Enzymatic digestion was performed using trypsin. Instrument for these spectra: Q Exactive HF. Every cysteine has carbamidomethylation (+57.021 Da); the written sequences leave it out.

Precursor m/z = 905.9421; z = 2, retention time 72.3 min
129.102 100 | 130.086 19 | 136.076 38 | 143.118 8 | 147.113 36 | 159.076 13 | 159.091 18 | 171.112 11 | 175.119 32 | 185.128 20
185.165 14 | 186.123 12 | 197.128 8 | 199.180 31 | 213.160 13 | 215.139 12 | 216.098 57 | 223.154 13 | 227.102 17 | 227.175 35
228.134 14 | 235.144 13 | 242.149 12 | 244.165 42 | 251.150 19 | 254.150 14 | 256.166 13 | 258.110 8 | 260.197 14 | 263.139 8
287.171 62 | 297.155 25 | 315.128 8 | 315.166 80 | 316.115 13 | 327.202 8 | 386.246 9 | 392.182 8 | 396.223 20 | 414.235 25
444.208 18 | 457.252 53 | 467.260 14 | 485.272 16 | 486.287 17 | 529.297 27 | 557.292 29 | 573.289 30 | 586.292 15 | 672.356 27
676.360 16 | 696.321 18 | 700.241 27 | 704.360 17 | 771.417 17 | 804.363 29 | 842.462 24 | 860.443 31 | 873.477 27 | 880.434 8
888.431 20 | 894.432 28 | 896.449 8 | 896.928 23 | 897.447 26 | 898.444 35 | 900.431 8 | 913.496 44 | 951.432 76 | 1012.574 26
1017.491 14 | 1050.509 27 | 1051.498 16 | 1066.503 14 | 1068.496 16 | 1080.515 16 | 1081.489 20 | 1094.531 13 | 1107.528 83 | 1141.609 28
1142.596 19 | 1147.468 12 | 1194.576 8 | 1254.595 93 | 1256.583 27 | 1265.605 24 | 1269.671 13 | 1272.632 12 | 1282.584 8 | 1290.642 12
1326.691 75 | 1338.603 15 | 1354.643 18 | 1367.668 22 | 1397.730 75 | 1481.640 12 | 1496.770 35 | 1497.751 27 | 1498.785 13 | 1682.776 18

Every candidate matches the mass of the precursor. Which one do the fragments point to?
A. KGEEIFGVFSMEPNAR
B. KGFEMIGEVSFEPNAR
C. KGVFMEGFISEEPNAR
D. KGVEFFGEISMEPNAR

A, namely KGEEIFGVFSMEPNAR. Per candidate, the matched b and y ions number 18 for A, 6 for B, 7 for C and 10 for D.

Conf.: 99%
Peak annotations: 175.119 -> y1, 186.123 -> b2, 287.171 -> a3, 297.155 -> b3-H2O, 315.166 -> b3, 316.115 -> int GEE, 444.208 -> b4, 457.252 -> y4, 529.297 -> a5, 557.292 -> b5, 586.292 -> y5, 676.360 -> a6, 704.360 -> b6, 804.363 -> y7, 860.443 -> b8, 896.928 -> parent-H2O++, 951.432 -> y8, 1050.509 -> y9, 1094.531 -> b10, 1107.528 -> y10, 1254.595 -> y11, 1354.643 -> b12, 1367.668 -> y12, 1682.776 -> y15